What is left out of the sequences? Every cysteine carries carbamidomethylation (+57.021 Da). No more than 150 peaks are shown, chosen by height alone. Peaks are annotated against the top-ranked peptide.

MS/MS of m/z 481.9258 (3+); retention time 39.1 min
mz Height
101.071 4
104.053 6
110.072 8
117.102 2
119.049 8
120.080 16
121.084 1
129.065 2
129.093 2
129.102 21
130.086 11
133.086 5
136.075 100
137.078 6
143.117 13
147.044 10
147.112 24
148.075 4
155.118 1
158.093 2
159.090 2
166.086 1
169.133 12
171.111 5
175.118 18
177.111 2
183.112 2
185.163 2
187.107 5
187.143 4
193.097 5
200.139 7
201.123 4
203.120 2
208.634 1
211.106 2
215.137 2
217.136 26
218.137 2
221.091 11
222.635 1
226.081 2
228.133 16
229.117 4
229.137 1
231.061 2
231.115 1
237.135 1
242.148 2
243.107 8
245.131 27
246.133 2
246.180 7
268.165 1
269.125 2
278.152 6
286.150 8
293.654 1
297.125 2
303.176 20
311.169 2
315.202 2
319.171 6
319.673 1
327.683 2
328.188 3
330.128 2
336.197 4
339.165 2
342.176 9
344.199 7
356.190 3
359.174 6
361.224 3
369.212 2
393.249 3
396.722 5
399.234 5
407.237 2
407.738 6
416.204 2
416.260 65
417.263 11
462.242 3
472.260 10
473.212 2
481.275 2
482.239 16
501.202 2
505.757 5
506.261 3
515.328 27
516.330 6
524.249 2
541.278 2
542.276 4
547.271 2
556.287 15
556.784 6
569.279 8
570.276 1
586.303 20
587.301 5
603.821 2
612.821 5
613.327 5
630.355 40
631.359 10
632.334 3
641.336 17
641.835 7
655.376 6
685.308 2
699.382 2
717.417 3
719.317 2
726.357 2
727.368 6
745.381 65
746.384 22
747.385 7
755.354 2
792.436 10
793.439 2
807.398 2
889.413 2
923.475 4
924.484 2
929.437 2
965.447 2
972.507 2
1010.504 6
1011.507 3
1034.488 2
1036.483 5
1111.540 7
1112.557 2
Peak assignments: 745.381 = y6, 416.260 = y3, 630.355 = y5, 515.328 = y4, 245.131 = b2, 217.136 = a2, 746.384 = y6 13C, 303.176 = y2, 586.303 = b5, 175.118 = y1, 228.133 = int. VQ, 417.263 = y3 13C, 631.359 = y5 13C, 472.260 = b4, 342.176 = int. VQN, 286.150 = y2-NH3, 569.279 = b5-NH3, 243.107 = int. QN, 747.385 = y6 13C2, 200.139 = int. VQ-CO, 344.199 = b3, 359.174 = int. MVQ, 104.053 = imm M, 516.330 = y4 13C, 727.368 = y6-H2O, 613.327 = y5-NH3, 399.234 = y3-NH3, 201.123 = int. ID-CO, 229.117 = int. ID, 101.071 = imm Q, 542.276 = y9-NH3^2, 328.188 = int. DVL, 356.190 = int. QNI, 699.382 = b6, 929.437 = b8, 246.133 = b2 13C, 218.137 = a2 13C, 330.128 = int. DDV, 242.148 = int. LQ, 231.061 = int. DD, 203.120 = int. MV-CO, 972.507 = y8, 158.093 = y1-NH3, 229.137 = int. VQ 13C, 231.115 = int. MV, 208.634 = y3^2
First choice: IMVQNIDDVLQR
Probability: 0.99
Other candidates: none
Modified residues: none | Molecular formula: C61H106N18O20S | Mass error: +0.3 ppm | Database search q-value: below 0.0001 | From protein: Uncharacterized protein (NEZAVI_LOCUS2728, A0A9P0E8G3) | Location: 148-159 | Taxon: Nezara viridula | Observed mass: 1442.756 Da

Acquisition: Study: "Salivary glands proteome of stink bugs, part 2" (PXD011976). This one is from Nezara viridula. Recorded for this sample: material: salivary glands; sex and stage: mature female; extract: soluble protein extract, trypsin digest. The peptides come from proteins digested with trypsin. Instrument for these spectra: Q Exactive Plus.